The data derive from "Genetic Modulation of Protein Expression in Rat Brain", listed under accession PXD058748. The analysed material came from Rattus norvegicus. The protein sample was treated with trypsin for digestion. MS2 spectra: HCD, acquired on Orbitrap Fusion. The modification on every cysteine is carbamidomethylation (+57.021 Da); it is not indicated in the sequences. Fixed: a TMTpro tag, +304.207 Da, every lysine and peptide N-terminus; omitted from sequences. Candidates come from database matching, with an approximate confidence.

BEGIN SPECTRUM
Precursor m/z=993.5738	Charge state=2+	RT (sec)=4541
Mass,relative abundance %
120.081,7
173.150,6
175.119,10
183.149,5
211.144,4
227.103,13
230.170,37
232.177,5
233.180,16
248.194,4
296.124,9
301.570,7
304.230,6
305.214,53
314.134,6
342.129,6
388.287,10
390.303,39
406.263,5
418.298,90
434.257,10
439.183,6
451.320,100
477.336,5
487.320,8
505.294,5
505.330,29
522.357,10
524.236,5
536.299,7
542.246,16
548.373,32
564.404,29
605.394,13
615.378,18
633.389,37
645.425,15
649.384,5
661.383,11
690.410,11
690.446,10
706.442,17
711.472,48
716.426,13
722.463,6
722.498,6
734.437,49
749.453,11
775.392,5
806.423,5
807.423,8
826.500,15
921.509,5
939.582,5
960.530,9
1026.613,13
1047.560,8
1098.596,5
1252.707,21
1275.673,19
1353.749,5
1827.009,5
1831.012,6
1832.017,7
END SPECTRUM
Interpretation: LSQTPESLDFLK
Reliability: very strong, 99%
Lower-ranked matches: -
Elemental formula: C78[13C]14H150N16[15N]4O27 | Precursor mass error: +0.0 ppm | Share of listed intensity explained: 69% | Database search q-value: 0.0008 | Species: Rattus norvegicus | Precursor neutral mass: 1985.133 Da | Order taken from the database: P5-E6
Fragment assignments:
120.081 → immonium F
227.103 → internal PE
296.124 → internal PES-H2O
305.214 → cleaved tag
314.134 → internal PES
390.303 → a1
418.298 → b1
451.320 → y1
477.336 → a2
487.320 → b2-H2O
505.294 → y6-NH3^2+
505.330 → b2
542.246 → internal PESLD
564.404 → y2
605.394 → a3
615.378 → b3-H2O
633.389 → b3
706.442 → a4
711.472 → y3
716.426 → b4-H2O
734.437 → b4
826.500 → y4
939.582 → y5
960.530 → b6
1026.613 → y6
1047.560 → b7
1252.707 → y8
1275.673 → b9
1353.749 → y9